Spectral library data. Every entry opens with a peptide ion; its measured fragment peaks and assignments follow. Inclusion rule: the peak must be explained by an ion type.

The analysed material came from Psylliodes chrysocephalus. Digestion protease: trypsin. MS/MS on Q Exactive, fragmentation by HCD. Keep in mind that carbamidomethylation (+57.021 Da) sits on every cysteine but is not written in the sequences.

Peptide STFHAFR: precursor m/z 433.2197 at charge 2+
677.351 (21%)(y5) 530.284 (50%)(y4) 424.703 (8%)(precursor-NH3 2+) 424.210 (9%)(precursor-H2O 2+)
393.225 (57%)(y3) 389.702 (22%)(y6 2+) 339.179 (59%)(y5 2+) 322.187 (15%)(y2)
318.144 (7%)(b3-H2O) 285.133 (12%)(internal-FH) 265.645 (100%)(y4 2+) 189.087 (25%)(b2)
175.119 (26%)(y1) 171.076 (9%)(b2-H2O) 161.092 (28%)(a2) 120.081 (95%)(imm(F))
110.072 (39%)(imm(H)) 74.061 (11%)(imm(T))
Est. probability: 99%

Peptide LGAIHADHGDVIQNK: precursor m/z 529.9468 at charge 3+
773.415 (24%)(y7) 737.874 (90%)(y14 2+) 617.302 (100%)(y11 2+) 548.773 (23%)(y10 2+)
543.769 (42%)(b11 2+) 494.235 (46%)(b10 2+) 492.249 (59%)(y14 3+) 372.189 (21%)(y3-NH3)
261.155 (44%)(y2) 242.150 (55%)(b3) 171.113 (57%)(b2) 147.113 (40%)(y1)
130.086 (29%)(y1-NH3) 129.102 (68%)(y1-H2O) 110.072 (55%)(imm(H))
Est. probability: 99%

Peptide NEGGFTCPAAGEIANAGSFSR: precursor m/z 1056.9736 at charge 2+
1608.744 (22%)(y16) 1507.695 (27%)(y15) 1347.665 (100%)(y14) 1330.656 (4%)(y14-H2O isotope)
1329.653 (3%)(y14-H2O) 1250.612 (7%)(y13) 1179.575 (20%)(y12) 1108.537 (37%)(y11)
1051.517 (6%)(y10) 922.478 (13%)(y9) 809.389 (19%)(y8) 766.281 (7%)(b7)
754.353 (8%)(y15 2+) 749.259 (8%)(b7-NH3) 748.273 (6%)(b7-H2O) 738.359 (11%)(y7)
674.338 (9%)(y14 2+) 624.310 (11%)(y6) 606.251 (7%)(b6) 589.227 (6%)(b6-NH3)
588.240 (6%)(b6-H2O) 553.274 (13%)(y5) 505.199 (9%)(b5) 496.253 (4%)(y4)
488.175 (4%)(b5-NH3) 477.209 (9%)(a5) 409.219 (5%)(y3) 363.165 (4%)(internal-GGFT)
358.136 (11%)(b4) 329.128 (4%)(internal-CPA) 262.149 (5%)(y2) 244.093 (10%)(b2)
175.120 (4%)(y1)
Est. probability: 99%

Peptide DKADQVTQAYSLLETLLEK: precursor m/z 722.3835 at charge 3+
1320.638 (11%)(b12) 1279.713 (14%)(y11) 1208.682 (25%)(y10) 1207.565 (13%)(b11)
1189.549 (20%)(b11-H2O) 1045.615 (68%)(y9) 957.463 (52%)(b9) 940.430 (10%)(b9-NH3)
886.426 (32%)(b8) 845.499 (100%)(y7) 758.368 (13%)(b7) 740.354 (14%)(b7-H2O)
732.415 (82%)(y6) 657.315 (30%)(b6) 604.280 (10%)(b11 2+) 603.372 (39%)(y5)
595.277 (15%)(b11-H2O 2+) 558.251 (20%)(b5) 502.324 (16%)(y4) 479.236 (30%)(b9 2+)
434.712 (18%)(b8-H2O 2+) 389.239 (32%)(y3) 379.688 (11%)(b7 2+) 370.682 (22%)(b7-H2O 2+)
344.181 (12%)(internal-LET) 326.171 (11%)(internal-LET-H2O) 301.151 (12%)(internal-TQA) 276.155 (18%)(y2)
258.144 (13%)(y2-H2O) 244.129 (10%)(b2) 243.133 (11%)(internal-LE) 230.113 (21%)(internal-TQ)
215.139 (10%)(internal-TL)
Est. probability: 99%

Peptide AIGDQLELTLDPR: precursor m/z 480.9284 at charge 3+
714.414 (8%)(y6) 601.330 (11%)(y5) 485.232 (7%)(b5) 326.170 (6%)(internal-LDP)
301.113 (8%)(internal-GDQ) 272.172 (100%)(y2) 185.128 (7%)(b2) 175.119 (22%)(y1)
157.133 (26%)(a2) 102.055 (6%)(imm(E)) 101.071 (5%)(imm(Q))
Est. probability: 99%